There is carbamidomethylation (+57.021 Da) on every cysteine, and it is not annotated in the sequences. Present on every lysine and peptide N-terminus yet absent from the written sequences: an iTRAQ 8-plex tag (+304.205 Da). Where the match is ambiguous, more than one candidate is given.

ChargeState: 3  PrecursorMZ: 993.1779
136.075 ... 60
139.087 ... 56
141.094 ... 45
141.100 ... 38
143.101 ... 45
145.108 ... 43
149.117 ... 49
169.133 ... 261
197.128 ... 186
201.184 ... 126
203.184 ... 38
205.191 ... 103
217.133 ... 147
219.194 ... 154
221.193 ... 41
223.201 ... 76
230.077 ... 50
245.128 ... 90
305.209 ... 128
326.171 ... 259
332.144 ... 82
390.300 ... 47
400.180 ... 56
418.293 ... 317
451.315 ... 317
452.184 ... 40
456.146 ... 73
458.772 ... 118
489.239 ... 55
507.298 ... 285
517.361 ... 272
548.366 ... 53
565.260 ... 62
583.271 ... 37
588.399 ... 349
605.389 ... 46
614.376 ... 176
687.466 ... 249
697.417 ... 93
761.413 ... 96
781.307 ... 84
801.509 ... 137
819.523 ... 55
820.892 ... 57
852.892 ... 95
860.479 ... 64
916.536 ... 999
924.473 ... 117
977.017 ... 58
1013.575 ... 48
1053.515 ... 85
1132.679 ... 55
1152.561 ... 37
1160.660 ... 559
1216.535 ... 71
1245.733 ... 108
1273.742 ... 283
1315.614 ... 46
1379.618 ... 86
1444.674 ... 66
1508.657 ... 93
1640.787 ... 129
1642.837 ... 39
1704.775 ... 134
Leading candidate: IVAVNDPFIPVEYM(diox)EYM(ox)YK [very likely]
Chemical formula: C124[13C]14H209N27[15N]2O39S2
Theoretical neutral mass: 2976.5114 Da
Mass error: +0.1 ppm
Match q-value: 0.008
Protein: Glyceraldehyde-3-phosphate dehydrogenase (GapC4, Q2TSX2)
Protein positions: 29-47
Organism: Phaeodactylum tricornutum
Precursor neutral mass: 2976.512 Da
Residues the ladder does not order: P10-V11
Marked peaks: 451.32 y1, 614.38 y2, 761.41 y3, 924.47 y4, 1053.52 y5, 1216.54 y6, 1379.62 y7, 1508.66 y8, 1704.78 y10, 852.89 y10^2, 418.29 b1, 517.36 b2, 588.40 b3, 687.47 b4, 801.51 b5, 916.54 b6, 1013.58 b7, 1160.66 b8, 1273.74 b9, 697.42 y3-CH4SO, 860.48 y4-CH4SO, 1315.61 y7-CH4SO, 820.89 y10-CH4SO^2, 390.30 a1, 169.13 int(PV-CO), 197.13 int(PV), 217.13 int(PF-CO), 230.08 int(ND), 245.13 int(PF), 326.17 int(PVE), 400.18 int(AVND), 781.31 int(PVEYM(diox)E), 136.08 imm Y, 305.21 tag ion

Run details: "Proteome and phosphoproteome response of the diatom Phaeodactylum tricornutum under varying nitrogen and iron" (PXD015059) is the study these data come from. The sample under study is from Phaeodactylum tricornutum. The protein sample was treated with trypsin for digestion. Data acquired on LTQ Orbitrap Velos.